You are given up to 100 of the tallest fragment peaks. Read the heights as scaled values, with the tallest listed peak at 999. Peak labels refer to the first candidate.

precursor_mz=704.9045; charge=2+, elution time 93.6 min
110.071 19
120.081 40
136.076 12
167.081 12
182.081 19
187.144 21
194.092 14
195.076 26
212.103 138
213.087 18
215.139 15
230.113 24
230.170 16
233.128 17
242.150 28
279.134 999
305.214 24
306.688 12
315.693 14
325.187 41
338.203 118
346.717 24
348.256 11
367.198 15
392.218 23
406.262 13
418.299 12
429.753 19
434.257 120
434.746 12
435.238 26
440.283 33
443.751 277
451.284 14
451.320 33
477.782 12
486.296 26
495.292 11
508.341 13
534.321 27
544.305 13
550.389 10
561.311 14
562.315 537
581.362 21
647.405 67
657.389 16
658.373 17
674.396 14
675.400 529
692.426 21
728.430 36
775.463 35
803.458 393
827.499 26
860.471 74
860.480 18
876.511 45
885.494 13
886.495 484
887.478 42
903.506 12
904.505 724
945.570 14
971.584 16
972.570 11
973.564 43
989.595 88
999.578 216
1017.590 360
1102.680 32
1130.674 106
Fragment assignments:
- 182.08: y1 +Y
- 279.13: y2 +P
- 392.22: y3 +I
- 434.26: b1 +(+304.21)-E
- 562.32: b2 +Q
- 675.40: b3 +L
- 803.46: b4 +Q
- 904.51: b5 +T
- 1017.59: b6 +L
- 1130.67: b7 +I
- 544.31: b2-H2O
- 657.39: b3-H2O
- 658.37: b3-NH3
- 886.50: b5-H2O
- 887.48: b5-NH3
- 999.58: b6-H2O
- 406.26: a1
- 534.32: a2
- 647.41: a3
- 775.46: a4
- 876.51: a5
- 989.60: a6
- 1102.68: a7
- 187.14: internal TL-CO
- 212.10: internal QT-H2O
- 215.14: internal TL
- 230.11: internal QT
- 242.15: internal QL
- 136.08: Imm-Y
- 305.21: intact tag
Candidate: (+304.21)-EQLQTLIPY
Certainty: 0.99
PTMs: a TMTpro tag on the N-terminus; Molecular formula: C59[13C]7H106N12[15N]2O19; Calculated monoisotopic mass: 1407.7934 Da; Bond coverage: 8 of 8; Neutral mass: 1407.794 Da; Residues the ladder does not order: none

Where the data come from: The sample originates from Rattus norvegicus. The protease here was trypsin. Instrument = Q Exactive HF.